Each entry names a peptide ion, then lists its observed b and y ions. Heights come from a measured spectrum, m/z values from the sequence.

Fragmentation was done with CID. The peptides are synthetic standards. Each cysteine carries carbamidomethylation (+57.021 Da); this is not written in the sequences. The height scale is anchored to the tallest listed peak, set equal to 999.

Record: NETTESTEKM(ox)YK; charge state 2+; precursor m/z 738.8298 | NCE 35
244.093;126 "b2",
310.176;102 "y2",
345.140;78 "b3",
446.188;21 "b4",
451.718;25 "y7++",
457.212;176 "y3",
516.239;17 "y8++",
566.763;92 "y9++",
575.231;70 "b5",
584.245;12 "b10++",
585.307;506 "y4",
617.287;999 "y10++",
662.263;30 "b6",
665.777;20 "b11++",
681.808;184 "y11++",
714.349;109 "y5",
763.310;8 "b7",
815.397;184 "y6",
892.353;71 "b8",
902.429;482 "y7",
1020.448;69 "b9",
1031.471;276 "y8",
1132.519;389 "y9",
1167.483;81 "b10",
1233.567;259 "y10",
1330.547;103 "b11",
1362.609;3 "y11"

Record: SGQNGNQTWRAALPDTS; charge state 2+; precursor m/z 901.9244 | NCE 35
322.124;3 "y3",
387.162;6 "b4",
419.177;389 "y4",
444.184;4 "b5",
532.261;107 "y5",
558.227;23 "b6",
559.285;6 "y10++",
565.260;3 "b10++",
600.779;10 "b11++",
603.298;12 "y6",
636.297;16 "b12++",
674.336;28 "y7",
680.336;17 "y12++",
686.285;11 "b7",
692.839;67 "b13++",
708.847;11 "y13++",
741.366;20 "b14++",
765.868;13 "y14++",
787.333;20 "b8",
798.879;44 "b15++",
830.437;49 "y8",
849.403;144 "b16++",
858.408;41 "y16++",
973.412;15 "b9",
1016.516;30 "y9",
1117.564;17 "y10",
1129.513;35 "b10",
1200.550;34 "b11",
1245.622;19 "y11",
1271.588;172 "b12",
1384.672;999 "b13",
1416.687;10 "y13",
1530.729;4 "y14",
1715.810;1 "y16"

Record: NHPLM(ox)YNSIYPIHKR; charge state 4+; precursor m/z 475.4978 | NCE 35
147.429;35 "y3+++",
152.111;2 "y2++",
175.085;41 "b3++",
175.119;41 "y1",
185.124;32 "y4+++",
217.475;76 "y5+++",
220.640;12 "y3++",
252.109;162 "b2",
277.182;18 "y4++",
303.214;37 "y2",
305.144;915 "b5++",
309.524;13 "y7+++",
325.708;124 "y5++",
338.535;72 "y8+++",
349.162;26 "b3",
376.549;188 "y9+++",
386.676;211 "b6++",
407.240;484 "y6++",
430.903;333 "y10+++",
440.273;48 "y3",
443.697;803 "b7++",
462.246;478 "b4",
463.782;999 "y7++",
487.213;258 "b8++",
507.298;825 "y8++",
517.610;7 "y12+++",
549.961;102 "y13+++",
553.357;70 "y4",
564.320;557 "y9++",
575.624;68 "b14+++",
595.647;166 "y14+++",
609.281;539 "b5",
625.287;58 "b10++",
645.851;742 "y10++",
650.410;44 "y5",
673.814;42 "b11++",
719.369;40 "y11++",
730.356;27 "b12++",
772.345;126 "b6",
813.473;12 "y6",
824.437;13 "y13++",
886.388;56 "b7",
926.557;10 "y7",
973.420;10 "b8"

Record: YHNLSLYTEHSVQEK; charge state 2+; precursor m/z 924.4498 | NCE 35
276.155;28 "y2",
301.130;581 "b2",
404.214;103 "y3",
415.172;366 "b3",
503.282;94 "y4",
528.257;254 "b4",
561.267;32 "b9++",
590.314;347 "y5",
615.289;205 "b5",
617.309;42 "y10++",
660.825;69 "y11++",
673.312;27 "b11++",
717.367;22 "y12++",
727.373;456 "y6",
728.373;508 "b6",
774.389;699 "y13++",
786.876;337 "b13++",
842.918;741 "y14++",
851.397;857 "b14++",
856.416;256 "y7",
891.436;395 "b7",
957.464;793 "y8",
992.484;157 "b8",
1120.527;999 "y9",
1121.526;626 "b9",
1233.611;512 "y10",
1258.585;214 "b10",
1320.643;970 "y11",
1345.617;216 "b11",
1433.727;377 "y12",
1444.686;225 "b12",
1547.770;678 "y13",
1572.744;137 "b13",
1701.787;22 "b14"

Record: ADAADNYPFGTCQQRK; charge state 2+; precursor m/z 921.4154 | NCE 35
258.108;4 "b3",
303.214;10 "y2",
329.146;8 "b4",
431.272;22 "y3",
444.173;15 "b5",
512.753;5 "y8++",
558.215;24 "b6",
559.331;32 "y4",
561.280;136 "y9++",
642.811;39 "y10++",
699.833;541 "y11++",
719.362;75 "y5",
721.279;92 "b7",
757.346;100 "y12++",
792.865;41 "y13++",
818.332;7 "b8",
820.409;80 "y6",
828.383;999 "y14++",
848.363;28 "b15++",
877.431;178 "y7",
885.897;26 "y15++",
965.400;11 "b9",
1022.421;7 "b10",
1024.499;46 "y8",
1121.552;788 "y9",
1123.469;65 "b11",
1283.500;5 "b12",
1284.615;90 "y10",
1398.658;45 "y11",
1411.558;2 "b13",
1513.685;22 "y12",
1539.617;6 "b14",
1584.722;3 "y13",
1655.760;2 "y14",
1695.718;6 "b15"